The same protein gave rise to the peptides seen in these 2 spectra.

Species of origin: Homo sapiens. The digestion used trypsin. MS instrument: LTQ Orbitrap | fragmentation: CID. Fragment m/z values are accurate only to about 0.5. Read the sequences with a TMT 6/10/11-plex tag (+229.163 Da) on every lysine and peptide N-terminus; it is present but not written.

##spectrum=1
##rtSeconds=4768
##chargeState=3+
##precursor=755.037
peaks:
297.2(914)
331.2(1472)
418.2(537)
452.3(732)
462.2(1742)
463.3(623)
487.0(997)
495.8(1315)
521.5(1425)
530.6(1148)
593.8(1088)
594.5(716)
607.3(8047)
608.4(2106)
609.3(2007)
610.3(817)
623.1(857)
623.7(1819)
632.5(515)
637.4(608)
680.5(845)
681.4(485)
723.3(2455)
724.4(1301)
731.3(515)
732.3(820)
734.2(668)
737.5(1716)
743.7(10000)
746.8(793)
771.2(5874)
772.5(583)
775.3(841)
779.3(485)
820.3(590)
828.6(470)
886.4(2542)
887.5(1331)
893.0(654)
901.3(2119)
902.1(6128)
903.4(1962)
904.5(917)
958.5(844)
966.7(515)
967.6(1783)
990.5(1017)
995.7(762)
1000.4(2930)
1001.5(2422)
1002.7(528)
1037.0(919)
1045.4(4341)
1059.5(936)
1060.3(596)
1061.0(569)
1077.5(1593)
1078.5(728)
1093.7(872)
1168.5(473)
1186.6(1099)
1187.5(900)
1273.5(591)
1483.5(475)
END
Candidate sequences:
#1 FMVPAQSSWNYNFMGVR: 99%
Fragment ions:
607.3,b3
771.2,b11²⁺
1045.4,b16²⁺
1000.4,y8
886.4,y7
723.3,y6
901.3,b13²⁺
608.4,b3 13C
903.4,b6
462.2,y4
1077.5,b8
331.2,y3
887.5,y7 13C
495.8,b7²⁺
724.4,y6 13C
1186.6,y9
593.8,y9²⁺
990.5,b7
1059.5,b8-H2O
904.5,b6 13C
1187.5,y9 13C
680.5,b10-H2O²⁺ or y11²⁺
775.3,b5
995.7,b15²⁺
452.3,b6²⁺
1078.5,b8 13C
463.3,y4 13C
637.4,y10²⁺
1273.5,y10
632.5,b9²⁺

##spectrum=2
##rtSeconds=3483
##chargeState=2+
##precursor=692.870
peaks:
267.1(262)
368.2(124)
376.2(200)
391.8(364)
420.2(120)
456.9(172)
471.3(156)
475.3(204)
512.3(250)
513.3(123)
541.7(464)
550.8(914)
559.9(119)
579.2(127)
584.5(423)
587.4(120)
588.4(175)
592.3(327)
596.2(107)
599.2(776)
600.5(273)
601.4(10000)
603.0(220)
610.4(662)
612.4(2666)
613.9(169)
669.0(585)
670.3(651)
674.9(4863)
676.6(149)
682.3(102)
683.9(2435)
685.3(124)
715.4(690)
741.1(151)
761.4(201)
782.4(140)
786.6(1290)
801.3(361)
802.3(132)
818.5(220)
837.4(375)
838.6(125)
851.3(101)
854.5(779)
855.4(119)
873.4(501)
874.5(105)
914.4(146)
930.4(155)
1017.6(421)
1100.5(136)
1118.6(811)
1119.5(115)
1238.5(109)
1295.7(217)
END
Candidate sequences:
#1 QILMASGSTTF: 99%
Fragment ions:
683.9,p-H2O²⁺
786.6,b5
1118.6,b9
599.2,y6
715.4,b4
670.3,y7
873.4,b6
584.5,b3
1017.6,b8
801.3,y8
267.1,y2
512.3,y5
802.3,y8 13C
368.2,y3
1119.5,b9 13C
874.5,b6 13C

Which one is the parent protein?
Pre-mRNA-processing-splicing factor 8 (PRPF8, Q6P2Q9).